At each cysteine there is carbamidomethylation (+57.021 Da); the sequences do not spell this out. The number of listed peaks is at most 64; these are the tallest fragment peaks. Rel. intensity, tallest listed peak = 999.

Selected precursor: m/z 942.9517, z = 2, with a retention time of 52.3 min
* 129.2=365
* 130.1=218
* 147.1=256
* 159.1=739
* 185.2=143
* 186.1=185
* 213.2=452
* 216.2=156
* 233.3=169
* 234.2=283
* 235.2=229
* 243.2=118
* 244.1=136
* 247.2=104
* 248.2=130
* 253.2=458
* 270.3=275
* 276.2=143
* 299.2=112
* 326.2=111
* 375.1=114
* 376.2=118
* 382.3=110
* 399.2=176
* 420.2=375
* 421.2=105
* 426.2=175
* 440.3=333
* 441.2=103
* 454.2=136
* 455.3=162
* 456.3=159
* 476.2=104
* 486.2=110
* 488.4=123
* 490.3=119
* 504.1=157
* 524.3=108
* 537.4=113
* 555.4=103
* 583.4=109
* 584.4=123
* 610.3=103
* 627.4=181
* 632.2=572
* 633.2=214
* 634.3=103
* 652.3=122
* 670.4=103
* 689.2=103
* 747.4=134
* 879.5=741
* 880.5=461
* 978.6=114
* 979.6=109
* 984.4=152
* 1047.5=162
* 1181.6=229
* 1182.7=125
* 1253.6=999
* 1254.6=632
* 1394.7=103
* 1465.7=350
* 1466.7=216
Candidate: LRPHFLDVCDPDWSK (very strong)
Error: -5.3 ppm | Bond coverage: 7 of 14 | Organism: Homo sapiens | Precursor neutral mass: 1883.889 Da
Annotated peaks: 129.2 = y1-H2O; 147.1 = y1; 159.1 = imm. W; 234.2 = y2; 253.2 = b2-NH3; 270.3 = b2; 420.2 = y3; 421.2 = y3 13C; 440.3 = b7++; 454.2 = y7++; 627.4 = b10++; 632.2 = y5; 633.2 = y5 13C; 747.4 = b6-NH3; 879.5 = b7; 880.5 = b7 13C; 978.6 = b8; 1253.6 = b10; 1254.6 = b10 13C; 1465.7 = b12; 1466.7 = b12 13C

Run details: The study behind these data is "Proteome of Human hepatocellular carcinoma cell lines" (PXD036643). The sample was obtained from Homo sapiens. Proteomic profiling of nine commonly used hepatocellular carcinoma cell lines, with each cell line's digest fractionated by high-pH reversed-phase chromatography into six fractions and analysed by data-dependent LC-MS/MS. The aim is a proteome overview of the cell lines and a spectral library for DIA quantification. The runs here are the six fractions of one replicate of the HCCLM3 cell line. Conditions of this sample: run type: fraction series; strain: HCCLM3; material: cultured cells; health: hepatocellular carcinoma; medium: DMEM with 10% fetal bovine serum; extract: whole-cell lysate tryptic peptides, high-pH reversed-phase fractionated; fraction: 5. Proteolytic enzyme: trypsin. The instrument in this experiment was Q Exactive HF; ions were fragmented by HCD. The fragment scans are low resolution (about ±0.5 m/z).